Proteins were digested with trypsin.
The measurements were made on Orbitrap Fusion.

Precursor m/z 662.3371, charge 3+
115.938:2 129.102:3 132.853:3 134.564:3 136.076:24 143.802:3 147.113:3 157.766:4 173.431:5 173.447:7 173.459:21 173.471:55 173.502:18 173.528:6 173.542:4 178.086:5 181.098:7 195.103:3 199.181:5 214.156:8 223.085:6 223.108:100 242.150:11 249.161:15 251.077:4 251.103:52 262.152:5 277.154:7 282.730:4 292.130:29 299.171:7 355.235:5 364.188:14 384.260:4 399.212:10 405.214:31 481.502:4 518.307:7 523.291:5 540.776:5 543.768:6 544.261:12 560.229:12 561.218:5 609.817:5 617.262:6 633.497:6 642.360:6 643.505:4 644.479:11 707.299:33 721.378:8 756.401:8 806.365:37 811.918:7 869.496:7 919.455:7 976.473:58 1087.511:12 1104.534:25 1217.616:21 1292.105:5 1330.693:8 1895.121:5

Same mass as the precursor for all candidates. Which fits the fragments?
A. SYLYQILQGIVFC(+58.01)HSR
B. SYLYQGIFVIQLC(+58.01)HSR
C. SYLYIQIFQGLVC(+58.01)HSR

The answer is A. For the b and y ions, the match counts are 12 for A, 6 for B and 7 for C.

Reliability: confident
Annotation:
223.108,a2
976.473,y8
251.103,b2
806.365,y6
707.299,y5
405.214,LYQ internal
292.130,YQ internal
1104.534,y9
136.076,imm Y
1217.616,y10
249.161,YL-CO internal
364.188,b3
1087.511,y9-NH3
544.261,y9-NH3^2
560.229,y4
242.150,QI internal
399.212,y3
721.378,y12-NH3^2
1330.693,y11
214.156,QI-CO internal
277.154,YL internal
919.455,y7
299.171,LQG internal
543.768,y9-H2O^2
262.152,y2
355.235,QIL internal